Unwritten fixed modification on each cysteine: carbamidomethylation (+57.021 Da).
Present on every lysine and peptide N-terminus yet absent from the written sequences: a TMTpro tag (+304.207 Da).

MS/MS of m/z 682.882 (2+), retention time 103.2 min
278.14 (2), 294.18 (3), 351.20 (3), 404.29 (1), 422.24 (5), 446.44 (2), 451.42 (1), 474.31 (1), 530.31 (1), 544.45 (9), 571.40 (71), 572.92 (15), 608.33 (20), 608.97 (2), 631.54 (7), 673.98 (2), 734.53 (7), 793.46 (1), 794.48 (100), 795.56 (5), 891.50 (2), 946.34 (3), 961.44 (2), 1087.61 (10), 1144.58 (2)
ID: VQVYPPVGAM
ID confidence: secure
Mods: only the fixed ones | Monoisotopic mass: 1363.7494 Da | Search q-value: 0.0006 | Protein match: S-arrestin (Sag, P20443) | Location: 89-98 | Specificity: one end was not made by the enzyme
Peaks accounted for: 278.14: y3 | 404.29: b1 | 571.40: y6 | 631.54: b3 | 673.98: prec-H2O 2+ | 734.53: y7 | 794.48: b4 | 795.56: b4 iso1 | 891.50: b5 | 961.44: y9 | 1087.61: b7 | 1144.58: b8

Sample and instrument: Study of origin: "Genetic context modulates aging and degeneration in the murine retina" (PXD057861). Sample organism: Mus musculus. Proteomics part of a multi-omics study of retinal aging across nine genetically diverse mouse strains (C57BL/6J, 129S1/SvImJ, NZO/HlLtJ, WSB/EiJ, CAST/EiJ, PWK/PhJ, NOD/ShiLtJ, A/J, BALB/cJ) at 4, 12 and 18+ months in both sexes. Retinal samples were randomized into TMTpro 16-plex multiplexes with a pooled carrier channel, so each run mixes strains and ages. Protein cleavage by trypsin. Fragment spectra were generated by CID and measured on Orbitrap Eclipse. The fragment scans are low resolution (about ±0.5 m/z).